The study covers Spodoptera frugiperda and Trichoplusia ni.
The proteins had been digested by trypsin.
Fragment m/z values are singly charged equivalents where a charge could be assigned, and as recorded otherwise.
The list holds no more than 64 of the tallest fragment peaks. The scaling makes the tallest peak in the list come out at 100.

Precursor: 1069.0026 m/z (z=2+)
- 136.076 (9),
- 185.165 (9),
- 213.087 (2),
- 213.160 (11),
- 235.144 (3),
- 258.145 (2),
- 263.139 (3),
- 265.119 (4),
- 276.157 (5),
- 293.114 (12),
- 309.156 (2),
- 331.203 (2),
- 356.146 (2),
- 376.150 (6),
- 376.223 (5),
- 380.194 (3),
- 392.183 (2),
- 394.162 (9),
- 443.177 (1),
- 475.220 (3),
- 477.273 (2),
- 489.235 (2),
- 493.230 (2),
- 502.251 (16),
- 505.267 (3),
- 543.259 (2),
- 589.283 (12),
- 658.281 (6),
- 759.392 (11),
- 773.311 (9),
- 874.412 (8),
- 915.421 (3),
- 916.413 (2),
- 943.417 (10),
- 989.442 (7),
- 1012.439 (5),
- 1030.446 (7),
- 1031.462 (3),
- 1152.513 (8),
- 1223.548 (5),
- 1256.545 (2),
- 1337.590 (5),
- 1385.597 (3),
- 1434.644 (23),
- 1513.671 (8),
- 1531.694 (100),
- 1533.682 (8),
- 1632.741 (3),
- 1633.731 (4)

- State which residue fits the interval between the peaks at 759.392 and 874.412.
  The peaks are 115.020 apart, matching aspartate (D) with residue mass 115.027.

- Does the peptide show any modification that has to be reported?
  None.

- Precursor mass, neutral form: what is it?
  Applying (m/z − 1.00728) × 2 yields 2135.991 Da.

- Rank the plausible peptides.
  IVYETPPNAYDDGISPEEK
Reliability: 0.99

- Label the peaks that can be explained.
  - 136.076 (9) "immonium Y",
- 185.165 (9) "a_2",
- 213.087 (2) "?",
- 213.160 (11) "b_2",
- 235.144 (3) "VY-CO internal",
- 258.145 (2) "y_2-H2O",
- 263.139 (3) "VY internal",
- 265.119 (4) "YE-CO internal",
- 276.157 (5) "y_2",
- 293.114 (12) "YE internal",
- 309.156 (2) "PPN internal",
- 331.203 (2) "?",
- 356.146 (2) "PEE internal",
- 376.150 (6) "YET-H2O internal",
- 376.223 (5) "b_3",
- 380.194 (3) "PPNA internal",
- 392.183 (2) "VYE internal",
- 394.162 (9) "YET internal",
- 443.177 (1) "SPEE internal",
- 475.220 (3) "?",
- 477.273 (2) "a_4",
- 489.235 (2) "?",
- 493.230 (2) "VYET internal",
- 502.251 (16) "y_4",
- 505.267 (3) "b_4",
- 543.259 (2) "PPNAY internal",
- 589.283 (12) "y_5",
- 658.281 (6) "PPNAYD internal",
- 759.392 (11) "y_7",
- 773.311 (9) "?",
- 874.412 (8) "y_8",
- 915.421 (3) "?",
- 916.413 (2) "?",
- 943.417 (10) "?",
- 989.442 (7) "y_9",
- 1012.439 (5) "?",
- 1030.446 (7) "?",
- 1031.462 (3) "?",
- 1152.513 (8) "y_10",
- 1223.548 (5) "y_11",
- 1256.545 (2) "?",
- 1337.590 (5) "y_12",
- 1385.597 (3) "?",
- 1434.644 (23) "y_13",
- 1513.671 (8) "y_14-H2O",
- 1531.694 (100) "y_14",
- 1533.682 (8) "?",
- 1632.741 (3) "y_15",
- 1633.731 (4) "y_15 isotope"

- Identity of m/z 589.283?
  The peak at m/z 589.283 is y_5: the last 5 residues (SPEEK), charge 1+.

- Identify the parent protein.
  Cell division cycle protein 23 homolog (LOC113493206, A0A7E5VF08, Trichoplusia ni), residues 54 to 72.

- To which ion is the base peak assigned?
  The peak at m/z 1531.694 is y_14: the last 14 residues (PPNAYDDGISPEEK), charge 1+.